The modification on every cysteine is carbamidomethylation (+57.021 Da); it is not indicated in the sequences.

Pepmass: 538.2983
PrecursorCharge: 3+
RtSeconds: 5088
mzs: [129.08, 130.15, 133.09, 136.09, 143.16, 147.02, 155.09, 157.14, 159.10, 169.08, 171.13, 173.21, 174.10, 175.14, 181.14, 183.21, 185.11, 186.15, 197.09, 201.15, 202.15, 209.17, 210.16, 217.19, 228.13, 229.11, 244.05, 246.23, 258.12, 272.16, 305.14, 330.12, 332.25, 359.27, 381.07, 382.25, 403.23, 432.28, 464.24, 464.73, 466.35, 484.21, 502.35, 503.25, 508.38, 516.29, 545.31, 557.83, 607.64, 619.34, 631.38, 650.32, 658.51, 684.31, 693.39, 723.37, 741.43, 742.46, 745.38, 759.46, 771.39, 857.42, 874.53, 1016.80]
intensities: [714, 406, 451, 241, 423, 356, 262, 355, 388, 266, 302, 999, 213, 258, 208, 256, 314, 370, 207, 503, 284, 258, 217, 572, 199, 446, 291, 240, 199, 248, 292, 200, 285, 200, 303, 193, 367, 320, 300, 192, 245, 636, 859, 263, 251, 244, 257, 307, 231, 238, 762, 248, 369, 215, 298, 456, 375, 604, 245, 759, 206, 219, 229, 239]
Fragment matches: y1 +K (147.02) | y3 +GK (332.25) | y4 +A (403.23) | y5 +L (516.29) | y6 +D (631.38) | y7 +Q (759.46) | b2 +PG (155.09) | b5 +TLD (484.21) | b7 +LS (684.31) | b8 +G (741.43) | y1-H2O (129.08) | y2-NH3 (258.12) | a3 (228.13)
Rank 1: PGTLDLSGIQDLAGKK
Confidence: 99%
Formula: C70H121N19O24 | Matched intensity: 25% | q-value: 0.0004 | Order taken from the database: P1-G2, T3-D5, L6-S7, G14-K15

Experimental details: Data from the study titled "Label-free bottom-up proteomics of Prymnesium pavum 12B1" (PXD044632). The sample material stems from Prymnesium parvum. Recorded for this sample: strain: 12B1; material: lyophilized cell pellet; extract: tryptic peptides (urea/SDS lysate). Protease for the digest: trypsin. Run on Orbitrap Fusion, fragmented with HCD. The fragment scans are low resolution (about ±0.5 m/z).